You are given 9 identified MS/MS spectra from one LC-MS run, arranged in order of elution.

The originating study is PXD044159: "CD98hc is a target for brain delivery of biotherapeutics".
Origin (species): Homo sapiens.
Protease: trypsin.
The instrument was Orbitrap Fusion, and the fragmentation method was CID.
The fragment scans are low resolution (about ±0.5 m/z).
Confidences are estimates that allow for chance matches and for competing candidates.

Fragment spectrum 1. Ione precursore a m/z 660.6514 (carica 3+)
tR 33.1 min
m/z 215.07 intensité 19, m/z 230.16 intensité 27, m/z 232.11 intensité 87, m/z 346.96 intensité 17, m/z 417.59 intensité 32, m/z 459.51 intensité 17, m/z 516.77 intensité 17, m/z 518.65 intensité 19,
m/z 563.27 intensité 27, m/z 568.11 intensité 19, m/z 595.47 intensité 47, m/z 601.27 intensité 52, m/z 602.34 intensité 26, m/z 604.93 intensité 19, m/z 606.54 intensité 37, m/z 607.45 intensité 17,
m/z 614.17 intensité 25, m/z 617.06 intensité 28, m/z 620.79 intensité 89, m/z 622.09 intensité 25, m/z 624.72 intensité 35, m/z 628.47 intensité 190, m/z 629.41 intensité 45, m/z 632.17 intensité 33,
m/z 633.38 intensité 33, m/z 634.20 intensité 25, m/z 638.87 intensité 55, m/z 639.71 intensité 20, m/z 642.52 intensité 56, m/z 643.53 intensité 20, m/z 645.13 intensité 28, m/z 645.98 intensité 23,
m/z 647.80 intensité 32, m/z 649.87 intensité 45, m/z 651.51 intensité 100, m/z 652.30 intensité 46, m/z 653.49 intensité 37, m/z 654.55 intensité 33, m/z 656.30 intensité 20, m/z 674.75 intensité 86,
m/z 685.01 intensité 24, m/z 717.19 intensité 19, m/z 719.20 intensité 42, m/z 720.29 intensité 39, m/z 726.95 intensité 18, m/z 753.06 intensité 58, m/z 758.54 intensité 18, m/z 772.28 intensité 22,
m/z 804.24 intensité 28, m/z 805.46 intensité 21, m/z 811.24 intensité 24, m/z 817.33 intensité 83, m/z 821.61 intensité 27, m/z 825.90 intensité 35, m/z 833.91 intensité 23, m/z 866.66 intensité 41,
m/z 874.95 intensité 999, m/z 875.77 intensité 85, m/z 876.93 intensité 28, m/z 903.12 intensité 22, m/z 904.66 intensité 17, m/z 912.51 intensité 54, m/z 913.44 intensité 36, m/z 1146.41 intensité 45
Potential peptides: {"[+229.1629]-C[+57.0215]QC[+57.0215]RPGFQLQEDGR": "99%"}
Mods: a TMT 6/10/11-plex tag on the N-terminus, carbamidomethylation on C1 and carbamidomethylation on C3 | Intensity explained: 40% | Backbone bonds with an ion: 4 of 13 | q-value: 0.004
Fragment ions:
  232.11 y2+
  1146.41 y10+
  651.51 y11++
  753.06 b10++
  874.95 b12++
  817.33 b11++ or b4-NH3+

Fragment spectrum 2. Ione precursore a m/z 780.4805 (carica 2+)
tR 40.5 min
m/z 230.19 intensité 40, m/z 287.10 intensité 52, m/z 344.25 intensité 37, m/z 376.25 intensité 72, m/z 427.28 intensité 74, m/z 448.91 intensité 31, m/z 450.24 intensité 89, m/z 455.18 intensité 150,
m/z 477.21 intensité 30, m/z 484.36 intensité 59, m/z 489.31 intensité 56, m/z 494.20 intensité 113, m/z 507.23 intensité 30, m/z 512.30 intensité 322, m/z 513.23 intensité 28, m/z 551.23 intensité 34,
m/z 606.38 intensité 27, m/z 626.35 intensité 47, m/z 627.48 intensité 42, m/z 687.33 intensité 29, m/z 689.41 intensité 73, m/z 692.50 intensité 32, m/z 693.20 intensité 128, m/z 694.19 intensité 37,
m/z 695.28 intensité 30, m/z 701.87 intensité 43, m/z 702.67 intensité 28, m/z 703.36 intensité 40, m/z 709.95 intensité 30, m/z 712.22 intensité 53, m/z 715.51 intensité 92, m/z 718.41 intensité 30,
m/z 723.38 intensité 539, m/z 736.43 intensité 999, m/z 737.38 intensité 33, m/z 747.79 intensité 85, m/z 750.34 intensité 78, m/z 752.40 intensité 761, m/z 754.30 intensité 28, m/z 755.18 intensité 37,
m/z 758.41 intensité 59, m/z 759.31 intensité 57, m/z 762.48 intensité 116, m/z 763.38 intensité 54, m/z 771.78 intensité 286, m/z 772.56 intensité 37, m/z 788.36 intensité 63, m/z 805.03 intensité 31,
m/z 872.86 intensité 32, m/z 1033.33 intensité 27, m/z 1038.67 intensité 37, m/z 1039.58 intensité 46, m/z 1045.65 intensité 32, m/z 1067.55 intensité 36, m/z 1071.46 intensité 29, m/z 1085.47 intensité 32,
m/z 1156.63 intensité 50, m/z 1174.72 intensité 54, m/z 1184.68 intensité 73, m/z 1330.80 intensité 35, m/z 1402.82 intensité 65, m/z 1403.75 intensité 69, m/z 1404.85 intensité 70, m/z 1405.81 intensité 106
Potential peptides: {"[+229.1629]-REQEVTVLK[+229.1629]": "90%"}
Mods: a TMT 6/10/11-plex tag on the N-terminus and a TMT 6/10/11-plex tag on K9 | Intensity explained: 14% | Backbone bonds with an ion: 5 of 8 | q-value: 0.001
Fragment ions:
  376.25 y1+
  489.31 y2+
  689.41 y4+
  1045.65 y7+
  1174.72 y8+
  1071.46 b7+
  1184.68 b8+
  450.24 y6-H2O++
  626.35 b3-NH3+
  754.30 b4-H2O+
  771.78 parent-H2O++

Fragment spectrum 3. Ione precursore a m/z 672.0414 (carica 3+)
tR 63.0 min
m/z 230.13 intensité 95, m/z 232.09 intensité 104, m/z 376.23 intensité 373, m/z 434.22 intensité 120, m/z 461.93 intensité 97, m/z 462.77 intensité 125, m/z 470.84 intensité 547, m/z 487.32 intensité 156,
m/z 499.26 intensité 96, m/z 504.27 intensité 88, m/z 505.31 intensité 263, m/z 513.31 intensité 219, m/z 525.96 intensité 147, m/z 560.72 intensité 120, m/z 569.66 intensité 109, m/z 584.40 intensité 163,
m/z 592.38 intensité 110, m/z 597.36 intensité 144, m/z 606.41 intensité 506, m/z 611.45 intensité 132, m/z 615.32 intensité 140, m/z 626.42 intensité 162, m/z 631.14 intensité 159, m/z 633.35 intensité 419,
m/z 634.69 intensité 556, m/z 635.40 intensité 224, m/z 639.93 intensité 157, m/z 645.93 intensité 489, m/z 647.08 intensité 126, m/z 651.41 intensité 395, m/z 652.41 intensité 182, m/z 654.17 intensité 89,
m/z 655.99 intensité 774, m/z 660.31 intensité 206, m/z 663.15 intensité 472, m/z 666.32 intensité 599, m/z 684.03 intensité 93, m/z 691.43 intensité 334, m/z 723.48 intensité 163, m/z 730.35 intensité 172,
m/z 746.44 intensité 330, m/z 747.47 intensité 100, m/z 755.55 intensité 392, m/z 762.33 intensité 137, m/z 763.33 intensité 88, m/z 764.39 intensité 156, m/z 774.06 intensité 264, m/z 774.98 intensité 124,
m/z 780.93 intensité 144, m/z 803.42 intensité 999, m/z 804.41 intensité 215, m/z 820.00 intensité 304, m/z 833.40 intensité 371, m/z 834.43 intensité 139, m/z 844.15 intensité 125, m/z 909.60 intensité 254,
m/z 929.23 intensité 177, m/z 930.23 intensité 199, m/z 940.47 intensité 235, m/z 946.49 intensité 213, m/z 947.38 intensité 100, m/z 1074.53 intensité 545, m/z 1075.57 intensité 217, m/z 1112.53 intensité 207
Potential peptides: {"[+229.1629]-QEAGFALQHGLQEK[+229.1629]": "99%"}
Mods: a TMT 6/10/11-plex tag on the N-terminus and a TMT 6/10/11-plex tag on K14 | Intensity explained: 56% | Backbone bonds with an ion: 11 of 13 | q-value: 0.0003
Fragment ions:
  376.23 y1+
  505.31 y2+
  633.35 y3+
  746.44 y4+
  803.42 y5+
  940.47 y6+
  470.84 y6++
  764.39 y12++
  615.32 b4+
  762.33 b5+
  833.40 b6+
  946.49 b7+
  1074.53 b8+
  606.41 b9++
  634.69 b10++
  691.43 b11++
  755.55 b12++
  820.00 b13++
  525.96 y7-H2O++
  487.32 b2+ or y2-H2O+
  597.36 b9-H2O++ or b4-H2O+
  666.32 parent-H2O+++
  747.47 y4+ isotope
  763.33 b5+ isotope
  804.41 y5+ isotope
  834.43 b6+ isotope
  947.38 b7+ isotope
  1075.57 b8+ isotope

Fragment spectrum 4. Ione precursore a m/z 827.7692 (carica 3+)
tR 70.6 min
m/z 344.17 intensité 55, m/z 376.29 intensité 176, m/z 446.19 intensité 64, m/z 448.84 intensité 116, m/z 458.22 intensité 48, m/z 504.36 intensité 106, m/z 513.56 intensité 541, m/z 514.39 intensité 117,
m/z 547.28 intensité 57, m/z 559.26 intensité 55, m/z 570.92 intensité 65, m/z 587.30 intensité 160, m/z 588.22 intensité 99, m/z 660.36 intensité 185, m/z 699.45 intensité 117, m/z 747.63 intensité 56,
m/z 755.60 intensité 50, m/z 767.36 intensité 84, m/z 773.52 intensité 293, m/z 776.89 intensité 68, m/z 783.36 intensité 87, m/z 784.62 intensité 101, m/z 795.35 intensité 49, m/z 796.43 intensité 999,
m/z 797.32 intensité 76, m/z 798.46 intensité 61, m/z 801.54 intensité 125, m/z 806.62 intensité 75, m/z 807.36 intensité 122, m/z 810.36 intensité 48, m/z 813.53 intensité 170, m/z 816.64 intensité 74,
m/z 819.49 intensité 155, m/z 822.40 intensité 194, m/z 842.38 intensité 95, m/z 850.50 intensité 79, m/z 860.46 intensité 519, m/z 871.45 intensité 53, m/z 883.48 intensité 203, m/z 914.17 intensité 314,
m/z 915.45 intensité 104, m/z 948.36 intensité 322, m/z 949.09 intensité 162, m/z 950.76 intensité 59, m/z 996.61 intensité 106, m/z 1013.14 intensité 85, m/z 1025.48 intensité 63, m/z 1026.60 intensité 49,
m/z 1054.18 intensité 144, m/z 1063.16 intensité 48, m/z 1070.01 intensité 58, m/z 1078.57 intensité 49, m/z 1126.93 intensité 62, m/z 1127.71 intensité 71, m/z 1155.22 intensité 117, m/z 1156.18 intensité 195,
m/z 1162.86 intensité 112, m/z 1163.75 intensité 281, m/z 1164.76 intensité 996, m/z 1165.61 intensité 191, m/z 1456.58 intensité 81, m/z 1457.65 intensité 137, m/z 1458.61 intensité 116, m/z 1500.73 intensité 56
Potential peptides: {"[+229.1629]-NNEPVMYTYDEYK[+229.1629]K[+229.1629]": "99%"}
Mods: a TMT 6/10/11-plex tag on the N-terminus, a TMT 6/10/11-plex tag on K13 and a TMT 6/10/11-plex tag on K14 | Intensity explained: 23% | Backbone bonds with an ion: 9 of 13 | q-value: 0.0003
Fragment ions:
  376.29 y1+
  448.84 y3++
  1025.48 y4+
  513.56 y4++
  570.92 y5++
  948.36 y11++
  344.17 b1+
  458.22 b2+
  587.30 b3+
  783.36 b5+
  914.17 b6+
  1456.58 b10+
  559.26 a3+
  784.62 y8++ or b11-H2O++
  1026.60 y4+ isotope

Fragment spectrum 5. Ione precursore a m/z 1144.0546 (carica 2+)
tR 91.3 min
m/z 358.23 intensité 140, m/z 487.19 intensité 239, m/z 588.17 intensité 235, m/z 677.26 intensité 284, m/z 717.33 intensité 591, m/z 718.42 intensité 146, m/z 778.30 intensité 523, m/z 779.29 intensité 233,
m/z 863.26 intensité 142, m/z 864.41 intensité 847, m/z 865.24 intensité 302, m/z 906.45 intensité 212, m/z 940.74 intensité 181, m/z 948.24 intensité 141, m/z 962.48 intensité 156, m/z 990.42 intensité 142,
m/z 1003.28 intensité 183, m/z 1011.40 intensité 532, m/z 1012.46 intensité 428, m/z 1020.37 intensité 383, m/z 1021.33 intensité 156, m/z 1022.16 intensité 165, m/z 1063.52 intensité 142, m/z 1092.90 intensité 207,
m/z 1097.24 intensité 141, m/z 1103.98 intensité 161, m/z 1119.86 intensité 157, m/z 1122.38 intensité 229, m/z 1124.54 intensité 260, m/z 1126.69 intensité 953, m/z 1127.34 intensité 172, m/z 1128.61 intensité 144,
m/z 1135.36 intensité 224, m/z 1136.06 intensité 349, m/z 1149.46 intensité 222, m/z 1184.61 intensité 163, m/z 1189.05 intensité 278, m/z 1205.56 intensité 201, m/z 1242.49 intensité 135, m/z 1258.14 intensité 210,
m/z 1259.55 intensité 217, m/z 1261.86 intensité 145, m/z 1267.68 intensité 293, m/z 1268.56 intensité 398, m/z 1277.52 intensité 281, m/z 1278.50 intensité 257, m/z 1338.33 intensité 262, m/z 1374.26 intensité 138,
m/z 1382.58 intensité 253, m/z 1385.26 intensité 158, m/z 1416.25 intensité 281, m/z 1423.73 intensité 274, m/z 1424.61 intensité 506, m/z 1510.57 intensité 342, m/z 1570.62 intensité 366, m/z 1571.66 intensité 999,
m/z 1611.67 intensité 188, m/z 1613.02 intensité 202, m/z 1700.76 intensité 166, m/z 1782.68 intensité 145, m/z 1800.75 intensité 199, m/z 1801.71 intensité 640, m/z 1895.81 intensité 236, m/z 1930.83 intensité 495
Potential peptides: {"[+229.1629]-QETEFFQQNQTGNIMSR": "99%"}
Mods: a TMT 6/10/11-plex tag on the N-terminus | Intensity explained: 38% | Backbone bonds with an ion: 10 of 16 | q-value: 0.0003
Fragment ions:
  677.26 y6+
  778.30 y7+
  906.45 y8+
  1020.37 y9+
  1423.73 y12+
  1570.62 y13+
  1800.75 y15+
  358.23 b1+
  487.19 b2+
  588.17 b3+
  717.33 b4+
  864.41 b5+
  1011.40 b6+
  1267.68 b8+
  1259.55 y11-NH3+
  1782.68 y15-H2O+
  1122.38 b7-NH3+
  718.42 b4+ isotope
  779.29 y7+ isotope
  865.24 b5+ isotope
  1012.46 b6+ isotope
  1021.33 y9+ isotope

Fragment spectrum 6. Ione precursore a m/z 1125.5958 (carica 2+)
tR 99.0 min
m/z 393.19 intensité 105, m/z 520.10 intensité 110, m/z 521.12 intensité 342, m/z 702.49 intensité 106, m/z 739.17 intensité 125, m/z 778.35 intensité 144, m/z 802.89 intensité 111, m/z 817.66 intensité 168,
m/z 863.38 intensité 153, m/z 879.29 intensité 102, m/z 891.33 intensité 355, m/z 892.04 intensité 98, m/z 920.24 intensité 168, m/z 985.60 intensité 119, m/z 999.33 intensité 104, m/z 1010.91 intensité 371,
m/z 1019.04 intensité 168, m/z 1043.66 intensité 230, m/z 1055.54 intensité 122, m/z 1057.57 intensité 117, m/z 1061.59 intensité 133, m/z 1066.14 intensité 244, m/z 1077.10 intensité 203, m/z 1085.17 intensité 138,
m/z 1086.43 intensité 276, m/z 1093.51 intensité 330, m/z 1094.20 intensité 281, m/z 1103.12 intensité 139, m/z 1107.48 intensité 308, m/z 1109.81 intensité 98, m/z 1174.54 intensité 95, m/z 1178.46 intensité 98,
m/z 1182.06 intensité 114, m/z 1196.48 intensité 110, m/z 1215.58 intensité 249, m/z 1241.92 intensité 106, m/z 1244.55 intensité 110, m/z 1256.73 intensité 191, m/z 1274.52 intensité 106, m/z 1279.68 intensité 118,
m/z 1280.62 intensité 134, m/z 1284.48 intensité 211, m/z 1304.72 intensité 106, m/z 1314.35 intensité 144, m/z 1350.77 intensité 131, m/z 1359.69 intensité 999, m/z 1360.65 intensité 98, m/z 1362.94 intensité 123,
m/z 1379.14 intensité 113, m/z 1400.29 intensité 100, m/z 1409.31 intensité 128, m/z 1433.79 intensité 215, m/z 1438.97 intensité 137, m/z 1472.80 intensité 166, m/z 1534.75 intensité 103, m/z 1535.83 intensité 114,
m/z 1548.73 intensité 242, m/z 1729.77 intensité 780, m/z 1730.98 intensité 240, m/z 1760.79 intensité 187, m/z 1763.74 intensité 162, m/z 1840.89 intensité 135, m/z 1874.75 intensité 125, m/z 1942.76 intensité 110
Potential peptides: {"[+229.1629]-YQPC[+57.0215]LPSTQEDVINK[+229.1629]": "99%"}
Mods: a TMT 6/10/11-plex tag on the N-terminus, carbamidomethylation on C4 and a TMT 6/10/11-plex tag on K15 | Intensity explained: 40% | Backbone bonds with an ion: 9 of 14 | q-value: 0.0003
Fragment ions:
  702.49 y4+
  817.66 y5+
  1359.69 y10+
  1472.80 y11+
  1729.77 y13+
  393.19 b1+
  521.12 b2+
  778.35 b4+
  891.33 b5+
  1304.72 b9+
  1433.79 b10+
  1548.73 b11+
  1760.79 b13+
  1874.75 b14+
  1244.55 y9-H2O+
  1840.89 y14-NH3+
  863.38 a5+
  1057.57 b7-H2O+ or y7-NH3+
  1360.65 y10+ isotope

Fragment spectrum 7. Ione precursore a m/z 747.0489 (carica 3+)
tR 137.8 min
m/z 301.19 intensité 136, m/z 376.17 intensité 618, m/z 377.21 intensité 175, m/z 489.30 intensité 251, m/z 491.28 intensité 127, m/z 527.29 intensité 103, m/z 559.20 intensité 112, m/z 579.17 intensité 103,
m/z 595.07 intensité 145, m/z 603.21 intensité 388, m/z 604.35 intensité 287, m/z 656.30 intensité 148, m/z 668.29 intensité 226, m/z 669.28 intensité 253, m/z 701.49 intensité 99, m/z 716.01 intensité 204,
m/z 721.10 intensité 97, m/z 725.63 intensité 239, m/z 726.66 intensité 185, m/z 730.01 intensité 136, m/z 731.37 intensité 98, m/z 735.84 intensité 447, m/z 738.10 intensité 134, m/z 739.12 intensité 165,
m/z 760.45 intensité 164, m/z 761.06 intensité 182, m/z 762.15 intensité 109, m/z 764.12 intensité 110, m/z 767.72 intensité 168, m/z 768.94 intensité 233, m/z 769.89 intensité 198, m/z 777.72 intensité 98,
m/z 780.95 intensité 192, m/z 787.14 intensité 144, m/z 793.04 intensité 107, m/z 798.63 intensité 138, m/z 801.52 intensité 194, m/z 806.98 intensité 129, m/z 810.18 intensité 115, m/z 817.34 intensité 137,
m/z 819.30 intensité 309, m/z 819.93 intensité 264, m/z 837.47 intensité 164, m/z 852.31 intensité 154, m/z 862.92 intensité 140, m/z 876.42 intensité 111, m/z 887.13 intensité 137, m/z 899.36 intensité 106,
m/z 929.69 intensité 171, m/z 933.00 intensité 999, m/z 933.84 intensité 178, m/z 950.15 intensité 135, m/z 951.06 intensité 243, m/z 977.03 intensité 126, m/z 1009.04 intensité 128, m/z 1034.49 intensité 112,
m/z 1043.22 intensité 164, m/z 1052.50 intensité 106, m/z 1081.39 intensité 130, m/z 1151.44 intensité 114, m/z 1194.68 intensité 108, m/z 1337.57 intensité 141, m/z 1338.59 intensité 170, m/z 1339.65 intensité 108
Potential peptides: {"[+229.1629]-DLTEIQC[+57.0215]DMSDVNLK[+229.1629]": "90%"}
Mods: a TMT 6/10/11-plex tag on the N-terminus, carbamidomethylation on C7 and a TMT 6/10/11-plex tag on K15 | Intensity explained: 23% | Backbone bonds with an ion: 8 of 14 | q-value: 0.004
Fragment ions:
  376.17 y1+
  489.30 y2+
  603.21 y3+
  817.34 y5+
  656.30 y9++
  559.20 b3+
  801.52 b5+
  668.29 b9++
  819.30 b12++
  760.45 b11-H2O++
  377.21 y1+ isotope

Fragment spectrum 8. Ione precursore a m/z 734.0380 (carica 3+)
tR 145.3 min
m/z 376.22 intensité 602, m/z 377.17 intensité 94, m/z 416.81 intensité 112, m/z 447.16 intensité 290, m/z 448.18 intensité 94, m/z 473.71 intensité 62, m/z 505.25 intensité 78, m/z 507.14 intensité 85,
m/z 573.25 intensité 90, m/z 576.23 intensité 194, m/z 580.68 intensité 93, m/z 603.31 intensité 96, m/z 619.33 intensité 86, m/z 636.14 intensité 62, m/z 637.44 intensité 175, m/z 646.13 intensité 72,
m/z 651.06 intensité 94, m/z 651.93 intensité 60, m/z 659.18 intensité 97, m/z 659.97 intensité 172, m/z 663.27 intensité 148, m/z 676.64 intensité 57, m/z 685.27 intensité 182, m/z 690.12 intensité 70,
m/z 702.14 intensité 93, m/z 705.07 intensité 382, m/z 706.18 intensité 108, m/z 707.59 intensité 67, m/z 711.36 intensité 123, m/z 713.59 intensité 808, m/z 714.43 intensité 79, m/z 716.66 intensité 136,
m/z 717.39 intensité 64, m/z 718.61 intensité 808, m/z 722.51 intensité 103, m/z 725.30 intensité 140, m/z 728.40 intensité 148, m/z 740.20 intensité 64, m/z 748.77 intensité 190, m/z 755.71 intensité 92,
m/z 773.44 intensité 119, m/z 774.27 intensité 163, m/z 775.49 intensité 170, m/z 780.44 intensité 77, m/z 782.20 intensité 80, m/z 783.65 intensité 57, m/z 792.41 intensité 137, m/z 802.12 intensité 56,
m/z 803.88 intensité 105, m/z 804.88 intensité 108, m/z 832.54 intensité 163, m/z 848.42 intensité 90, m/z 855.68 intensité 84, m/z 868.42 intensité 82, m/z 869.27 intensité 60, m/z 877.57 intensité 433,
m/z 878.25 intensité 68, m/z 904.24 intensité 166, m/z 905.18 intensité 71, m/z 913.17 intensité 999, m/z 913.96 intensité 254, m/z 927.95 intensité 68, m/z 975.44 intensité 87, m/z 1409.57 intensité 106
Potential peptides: {"[+229.1629]-TLESIMAC[+57.0215]C[+57.0215]LSEEAK[+229.1629]": "99%"}
Mods: a TMT 6/10/11-plex tag on the N-terminus, carbamidomethylation on C8, carbamidomethylation on C9 and a TMT 6/10/11-plex tag on K15 | Intensity explained: 39% | Backbone bonds with an ion: 8 of 14 | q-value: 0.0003
Fragment ions:
  376.22 y1+
  447.16 y2+
  576.23 y3+
  792.41 y5+
  573.25 b3+
  773.44 b5+
  975.44 b7+
  748.77 b11++
  877.57 b13++
  913.17 b14++
  774.27 y5-H2O+
  803.88 b12-H2O++
  868.42 b13-H2O++
  705.07 b10++ or y4+
  377.17 y1+ isotope
  448.18 y2+ isotope

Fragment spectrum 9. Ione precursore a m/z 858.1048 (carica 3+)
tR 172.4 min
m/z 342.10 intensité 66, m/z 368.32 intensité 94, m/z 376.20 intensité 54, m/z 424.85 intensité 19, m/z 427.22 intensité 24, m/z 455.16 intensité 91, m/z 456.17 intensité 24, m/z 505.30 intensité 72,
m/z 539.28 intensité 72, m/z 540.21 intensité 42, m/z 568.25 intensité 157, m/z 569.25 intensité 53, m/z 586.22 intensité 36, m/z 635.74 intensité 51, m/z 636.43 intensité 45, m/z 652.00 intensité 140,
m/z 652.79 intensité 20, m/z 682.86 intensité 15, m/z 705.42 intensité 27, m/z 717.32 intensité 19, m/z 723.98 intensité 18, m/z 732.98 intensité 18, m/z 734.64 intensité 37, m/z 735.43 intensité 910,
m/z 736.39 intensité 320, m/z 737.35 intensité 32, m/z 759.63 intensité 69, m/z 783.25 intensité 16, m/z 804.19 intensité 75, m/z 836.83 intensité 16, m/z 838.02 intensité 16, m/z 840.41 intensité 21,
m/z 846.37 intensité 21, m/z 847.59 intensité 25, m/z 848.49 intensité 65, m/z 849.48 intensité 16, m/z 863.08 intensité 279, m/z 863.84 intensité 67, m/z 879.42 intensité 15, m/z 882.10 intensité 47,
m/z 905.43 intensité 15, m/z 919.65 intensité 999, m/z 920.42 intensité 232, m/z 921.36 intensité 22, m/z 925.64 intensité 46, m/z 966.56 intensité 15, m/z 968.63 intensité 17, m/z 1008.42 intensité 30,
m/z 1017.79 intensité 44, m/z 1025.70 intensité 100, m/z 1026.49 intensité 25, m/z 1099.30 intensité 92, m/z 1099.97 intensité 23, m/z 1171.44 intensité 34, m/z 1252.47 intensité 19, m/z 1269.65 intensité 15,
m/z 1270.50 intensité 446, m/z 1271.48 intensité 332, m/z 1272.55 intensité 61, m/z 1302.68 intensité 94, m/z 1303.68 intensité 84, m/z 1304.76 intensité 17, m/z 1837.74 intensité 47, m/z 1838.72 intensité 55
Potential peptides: {"[+229.1629]-WDGEGSM[+15.9949]YVPEDLLPVYK[+229.1629]": "90%"}
Mods: a TMT 6/10/11-plex tag on the N-terminus, oxidation on M7 and a TMT 6/10/11-plex tag on K18 | Intensity explained: 70% | Backbone bonds with an ion: 7 of 17 | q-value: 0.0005
Fragment ions:
  376.20 y1+
  539.28 y2+
  735.43 y4+
  368.32 y4++
  848.49 y5+
  1302.68 y9+
  652.00 y9++
  1008.42 b7+
  1171.44 b8+
  586.22 b8++
  1270.50 b9+
  635.74 b9++
  863.08 b13++
  1837.74 b14+
  919.65 b14++
  1099.30 b17++
  847.59 y12-H2O++
  736.39 y4+ isotope
  849.48 y5+ isotope
  1271.48 b9+ isotope
  1303.68 y9+ isotope
  1838.72 b14+ isotope